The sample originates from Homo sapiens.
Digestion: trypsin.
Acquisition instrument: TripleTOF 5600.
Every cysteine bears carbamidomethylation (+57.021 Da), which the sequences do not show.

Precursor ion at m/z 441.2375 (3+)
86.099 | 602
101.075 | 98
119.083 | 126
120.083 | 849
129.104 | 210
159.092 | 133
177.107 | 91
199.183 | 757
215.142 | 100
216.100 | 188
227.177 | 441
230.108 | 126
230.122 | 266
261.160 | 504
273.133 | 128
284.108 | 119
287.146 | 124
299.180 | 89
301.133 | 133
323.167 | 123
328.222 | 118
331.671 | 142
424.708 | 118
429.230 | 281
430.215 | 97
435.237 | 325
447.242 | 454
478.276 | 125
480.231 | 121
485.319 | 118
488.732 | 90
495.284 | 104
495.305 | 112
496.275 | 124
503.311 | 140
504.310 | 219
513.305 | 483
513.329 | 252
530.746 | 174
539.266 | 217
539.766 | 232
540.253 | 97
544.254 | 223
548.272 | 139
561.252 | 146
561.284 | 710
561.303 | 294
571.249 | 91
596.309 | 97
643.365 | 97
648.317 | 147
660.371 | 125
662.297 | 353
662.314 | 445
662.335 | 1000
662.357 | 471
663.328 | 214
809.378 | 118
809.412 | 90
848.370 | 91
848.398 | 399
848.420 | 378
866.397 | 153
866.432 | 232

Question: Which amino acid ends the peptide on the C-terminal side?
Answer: It is lysine (K).

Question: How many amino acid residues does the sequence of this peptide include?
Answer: Peptide length = 11 residues.

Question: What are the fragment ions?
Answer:
86.10 immonium L/I
120.08 immonium F
129.10 y1-H2O
159.09 immonium W
199.18 a2
215.14 internal LT
216.10 internal TN
227.18 b2
261.16 y2
301.13 internal NW
328.22 b3
331.67 y5^2+
424.71 y7-H2O^2+
429.23 y3-H2O
430.22 y3-NH3
435.24 prec-H2O^3+
447.24 y3
488.73 y8-H2O^2+
495.28 b5-H2O
496.28 b5-NH3
513.31 b5
539.27 y9-H2O^2+
539.77 y9-NH3^2+
544.25 y4-NH3
548.27 y9^2+
561.28 y4
596.31 y10-NH3^2+
643.37 b6-NH3
660.37 b6
662.34 y5
809.38 y6
848.40 y7-H2O
866.43 y7

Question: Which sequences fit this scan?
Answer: LLTQGFTNWNK
How sure: 99%

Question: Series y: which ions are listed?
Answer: y2, y3, y4, y5, y6, y7 and y9.

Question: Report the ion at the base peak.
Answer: The ion at m/z 662.335 is y5, corresponding to the last 5 residues (TNWNK), charge 1+.

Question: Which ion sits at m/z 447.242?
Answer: m/z 447.242 is identified as y3, representing the last 3 residues (WNK), charge 1+.

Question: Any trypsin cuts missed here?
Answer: Zero.